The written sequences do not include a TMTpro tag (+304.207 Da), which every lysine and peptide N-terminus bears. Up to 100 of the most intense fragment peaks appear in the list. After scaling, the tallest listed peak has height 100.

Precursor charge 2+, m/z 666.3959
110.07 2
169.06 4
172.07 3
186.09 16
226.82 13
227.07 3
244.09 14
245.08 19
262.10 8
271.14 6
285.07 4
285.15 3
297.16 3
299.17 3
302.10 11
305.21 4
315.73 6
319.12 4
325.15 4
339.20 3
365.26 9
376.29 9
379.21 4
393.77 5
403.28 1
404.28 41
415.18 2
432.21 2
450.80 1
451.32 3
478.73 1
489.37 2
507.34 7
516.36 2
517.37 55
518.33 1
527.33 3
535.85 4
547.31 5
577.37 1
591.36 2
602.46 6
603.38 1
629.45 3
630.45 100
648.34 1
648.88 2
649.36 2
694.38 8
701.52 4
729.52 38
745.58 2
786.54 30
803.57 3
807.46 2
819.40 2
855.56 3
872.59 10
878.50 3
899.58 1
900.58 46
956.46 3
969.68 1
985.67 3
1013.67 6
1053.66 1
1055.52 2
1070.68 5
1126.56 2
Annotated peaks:
y2 +QD: 262.10
y3 +G: 319.12
y4 +L: 432.21
b1 +V: 404.28
b2 +I: 517.37
b3 +L: 630.45
b4 +V: 729.52
b5 +G: 786.54
b6 +N: 900.58
b7 +L: 1013.67
b8 +G: 1070.68
y2-H2O: 244.09
y2-NH3: 245.08
y3-NH3: 302.10
y4-NH3: 415.18
b8-NH3: 1053.66
a1: 376.29
a2: 489.37
a3: 602.46
a4: 701.52
a6: 872.59
a7: 985.67
int. GN: 172.07
int. GQ: 186.09
int. VGN: 271.14
int. GNL: 285.15
int. LGQ: 299.17
intact tag: 305.21
Top hit: VILVGNLGQD
How sure: almost certain, 99%
Modifications: only the fixed ones
Formula: C53[13C]7H103N13[15N]2O18
Calculated mass: 1330.7781 Da
Precursor mass error: -0.6 ppm
Intensity explained: 77%
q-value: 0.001
Specificity: one end was not made by the enzyme
Residues the ladder does not order: Q9-D10

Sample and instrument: Enzyme: trypsin. Mass spectrometer: Orbitrap Fusion Lumos.